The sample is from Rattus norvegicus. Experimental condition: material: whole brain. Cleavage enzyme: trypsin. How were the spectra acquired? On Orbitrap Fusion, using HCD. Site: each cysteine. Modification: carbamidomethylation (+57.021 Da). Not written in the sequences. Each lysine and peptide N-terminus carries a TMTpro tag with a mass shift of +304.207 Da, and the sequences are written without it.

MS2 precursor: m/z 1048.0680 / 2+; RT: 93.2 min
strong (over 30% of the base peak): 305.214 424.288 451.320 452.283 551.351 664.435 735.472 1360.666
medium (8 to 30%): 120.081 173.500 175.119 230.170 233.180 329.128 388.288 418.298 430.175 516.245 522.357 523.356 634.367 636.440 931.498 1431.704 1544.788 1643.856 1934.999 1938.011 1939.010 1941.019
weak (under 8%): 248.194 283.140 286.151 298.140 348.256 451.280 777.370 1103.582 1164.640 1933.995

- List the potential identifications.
  FVLAPCATPAEAFIQR, very high

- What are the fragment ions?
  - y(1)+, 175.119
- y(5)+, 634.367
- y(8)+, 931.498
- y(10)+, 1103.582
- y(12)+, 1360.666
- y(13)+, 1431.704
- y(14)+, 1544.788
- y(15)+, 1643.856
- b(1)+, 452.283
- b(2)+, 551.351
- b(3)+, 664.435
- b(4)+, 735.472
- b(8)+, 1164.640
- y(2)-NH3+, 286.151
- a(1)+, 424.288
- a(2)+, 523.356
- a(3)+, 636.440
- int(PAE), 298.140
- int(APC), 329.128
- int(PCAT), 430.175
- int(PAEAF), 516.245
- imm. F, 120.081
- cleaved tag, 305.214